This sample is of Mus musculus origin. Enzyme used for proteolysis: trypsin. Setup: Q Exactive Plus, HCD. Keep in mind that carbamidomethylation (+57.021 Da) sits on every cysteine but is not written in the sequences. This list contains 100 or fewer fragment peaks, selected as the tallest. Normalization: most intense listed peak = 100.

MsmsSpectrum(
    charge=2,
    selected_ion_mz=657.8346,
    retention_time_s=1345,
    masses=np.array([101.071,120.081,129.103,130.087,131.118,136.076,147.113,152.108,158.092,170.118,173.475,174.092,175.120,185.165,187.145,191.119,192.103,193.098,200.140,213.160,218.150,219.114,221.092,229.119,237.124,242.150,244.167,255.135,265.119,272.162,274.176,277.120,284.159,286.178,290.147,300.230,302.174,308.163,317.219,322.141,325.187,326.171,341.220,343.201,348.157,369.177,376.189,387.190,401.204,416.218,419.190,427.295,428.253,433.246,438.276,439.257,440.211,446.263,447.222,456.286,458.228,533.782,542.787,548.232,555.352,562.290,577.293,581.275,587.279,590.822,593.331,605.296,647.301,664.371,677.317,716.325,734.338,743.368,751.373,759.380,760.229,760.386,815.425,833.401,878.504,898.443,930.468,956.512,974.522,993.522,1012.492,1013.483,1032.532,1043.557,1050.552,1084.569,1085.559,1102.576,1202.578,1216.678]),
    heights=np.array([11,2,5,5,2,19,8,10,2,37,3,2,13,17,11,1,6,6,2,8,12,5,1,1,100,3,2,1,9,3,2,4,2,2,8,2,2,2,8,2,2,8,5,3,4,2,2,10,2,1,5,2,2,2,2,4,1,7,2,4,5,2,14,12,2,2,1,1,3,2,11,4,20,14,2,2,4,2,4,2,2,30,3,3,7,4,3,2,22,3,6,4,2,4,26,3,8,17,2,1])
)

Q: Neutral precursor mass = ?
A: With 1.00728 as the proton mass, (m/z − 1.00728) × 2 = 1313.655 Da.

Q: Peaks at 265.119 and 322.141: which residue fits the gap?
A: A difference of 57.022 is observed; it matches glycine (G), residue mass 57.021.

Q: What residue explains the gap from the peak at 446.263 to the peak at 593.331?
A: With a residue mass of 147.068, phenylalanine (F) matches the gap of 147.068.

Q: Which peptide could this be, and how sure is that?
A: TYGDK[+86.0368]AFEVAK
Confidence: 0.90

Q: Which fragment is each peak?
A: F immonium 120.081, y1-H2O 129.103, y1-NH3 130.087, Y immonium 136.076, y1 147.113, y2-H2O 200.140, y2 218.150, a2 237.124, b2 265.119, y3 317.219, b3 322.141, internal-AFE 348.157, internal-FEV 376.189, internal-GDK[+86.0368] 387.190, internal-DK[+86.0368]A 401.204, y4-H2O 428.253, internal-K[+86.0368]AF 433.246, y4 446.263, internal-AFEV 447.222, internal-GDK[+86.0368]A 458.228, internal-K[+86.0368]AFE 562.290, y5 593.331, y6 664.371, y7 878.504, y8 993.522, y9-H2O 1032.532, y9 1050.552